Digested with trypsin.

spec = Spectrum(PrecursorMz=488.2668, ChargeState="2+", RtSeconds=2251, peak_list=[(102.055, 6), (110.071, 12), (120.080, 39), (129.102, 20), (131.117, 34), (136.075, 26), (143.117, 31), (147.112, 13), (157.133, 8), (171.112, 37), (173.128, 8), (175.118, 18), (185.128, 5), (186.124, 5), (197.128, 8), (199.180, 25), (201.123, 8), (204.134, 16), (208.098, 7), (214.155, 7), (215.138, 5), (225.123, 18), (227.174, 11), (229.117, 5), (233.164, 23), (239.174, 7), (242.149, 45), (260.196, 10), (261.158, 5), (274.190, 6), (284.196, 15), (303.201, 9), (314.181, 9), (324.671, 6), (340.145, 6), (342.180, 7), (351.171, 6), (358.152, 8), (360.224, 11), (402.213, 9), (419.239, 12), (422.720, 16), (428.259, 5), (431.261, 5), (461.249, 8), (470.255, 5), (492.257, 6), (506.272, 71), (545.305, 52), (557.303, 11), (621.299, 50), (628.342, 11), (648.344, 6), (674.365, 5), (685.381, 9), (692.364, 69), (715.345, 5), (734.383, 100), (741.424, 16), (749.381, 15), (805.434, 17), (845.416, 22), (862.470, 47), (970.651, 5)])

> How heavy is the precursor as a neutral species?
Taking the proton mass 1.00728 off the m/z and then multiplying by 2 gives 974.519 Da.

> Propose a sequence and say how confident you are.
LQLDSPFR (confidence 0.99)

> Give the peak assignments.
y1	175.12
y3	419.24
y4	506.27
y5	621.30
y6	734.38
b2	242.15
b4	470.26
y3-NH3	402.21
y7-NH3	845.42
y7-H2O++	422.72
b2-NH3	225.12
a2	214.16
immonium F	120.08